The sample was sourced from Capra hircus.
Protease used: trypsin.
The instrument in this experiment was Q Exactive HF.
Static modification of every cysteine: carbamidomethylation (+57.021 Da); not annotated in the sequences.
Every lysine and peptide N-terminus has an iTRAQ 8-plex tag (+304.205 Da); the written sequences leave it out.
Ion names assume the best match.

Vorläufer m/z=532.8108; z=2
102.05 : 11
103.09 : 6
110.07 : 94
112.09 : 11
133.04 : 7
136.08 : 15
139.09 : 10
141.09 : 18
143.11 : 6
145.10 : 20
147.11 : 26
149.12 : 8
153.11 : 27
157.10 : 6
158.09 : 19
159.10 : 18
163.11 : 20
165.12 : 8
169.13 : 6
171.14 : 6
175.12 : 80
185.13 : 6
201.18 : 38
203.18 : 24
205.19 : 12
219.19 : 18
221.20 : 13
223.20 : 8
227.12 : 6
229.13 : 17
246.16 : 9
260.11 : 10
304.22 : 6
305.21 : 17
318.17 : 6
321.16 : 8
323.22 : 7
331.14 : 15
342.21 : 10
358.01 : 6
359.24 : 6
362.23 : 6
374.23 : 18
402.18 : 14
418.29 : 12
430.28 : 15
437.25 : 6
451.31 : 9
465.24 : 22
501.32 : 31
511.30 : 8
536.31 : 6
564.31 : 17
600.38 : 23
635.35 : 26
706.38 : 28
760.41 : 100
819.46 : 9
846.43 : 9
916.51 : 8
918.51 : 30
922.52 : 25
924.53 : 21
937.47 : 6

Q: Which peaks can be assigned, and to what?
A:
y1 175.12
y2 246.16
y3 359.24
y4 430.28
y5 501.32
y6 600.38
b1 465.24
b2 564.31
b3 635.35
b4 706.38
b5 819.46
y1-17 158.09
y2-17 229.13
y3-17 342.21
a1 437.25
a2 536.31
imm(R-17) 112.09
imm(C(cam)) 133.04
whole tag 305.21

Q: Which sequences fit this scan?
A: CVAALAR (0.99)